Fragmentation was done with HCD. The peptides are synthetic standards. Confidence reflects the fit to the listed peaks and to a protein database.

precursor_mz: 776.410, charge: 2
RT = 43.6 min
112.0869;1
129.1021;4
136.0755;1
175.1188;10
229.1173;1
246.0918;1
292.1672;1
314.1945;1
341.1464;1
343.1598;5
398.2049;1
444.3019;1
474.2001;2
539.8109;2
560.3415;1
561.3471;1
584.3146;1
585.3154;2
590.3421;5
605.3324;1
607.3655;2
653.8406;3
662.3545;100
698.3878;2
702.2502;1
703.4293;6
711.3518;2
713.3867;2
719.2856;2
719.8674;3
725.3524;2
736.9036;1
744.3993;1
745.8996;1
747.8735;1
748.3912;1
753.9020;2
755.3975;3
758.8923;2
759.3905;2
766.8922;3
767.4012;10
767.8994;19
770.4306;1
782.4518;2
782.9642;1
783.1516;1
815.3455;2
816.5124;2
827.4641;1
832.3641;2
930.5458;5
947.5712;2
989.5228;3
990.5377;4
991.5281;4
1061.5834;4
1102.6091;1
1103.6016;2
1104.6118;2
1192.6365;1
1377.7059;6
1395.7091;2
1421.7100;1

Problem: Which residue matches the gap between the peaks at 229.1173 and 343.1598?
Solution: Here the gap is 114.0425, a match for asparagine (N) with its residue mass of 114.0429.

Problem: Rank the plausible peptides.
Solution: IDNMMNIIYLRR (99%)

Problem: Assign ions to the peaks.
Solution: 112.0869 is immonium R-NH3 | 136.0755 is immonium Y | 175.1188 is y1 | 229.1173 is b2 | 246.0918 is internal NM | 314.1945 is y2-NH3 | 343.1598 is b3 | 444.3019 is y3 | 474.2001 is b4 | 539.8109 is y8++ | 590.3421 is y4-NH3 | 605.3324 is y9++ | 607.3655 is y4 | 653.8406 is y10-NH3++ | 662.3545 is y10++ | 702.2502 is b6-NH3 | 703.4293 is y5-NH3 | 711.3518 is y11-NH3++ | 719.2856 is b6 | 719.8674 is y11++ | 767.4012 is precursor-H2O++ | 767.8994 is precursor-NH3++ | 815.3455 is b7-NH3 | 816.5124 is y6-NH3 | 832.3641 is b7 | 930.5458 is y7-NH3 | 947.5712 is y7 | 1061.5834 is y8-NH3 | 1192.6365 is y9-NH3 | 1377.7059 is b11 | 1421.7100 is y11-NH3

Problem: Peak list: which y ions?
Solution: y1, y3, y4, y7, y8, y9, y10 and y11.

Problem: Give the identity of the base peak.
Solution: The signal at m/z 662.3545 corresponds to y10++, namely the last 10 residues (NMMNIIYLRR), charge 2+.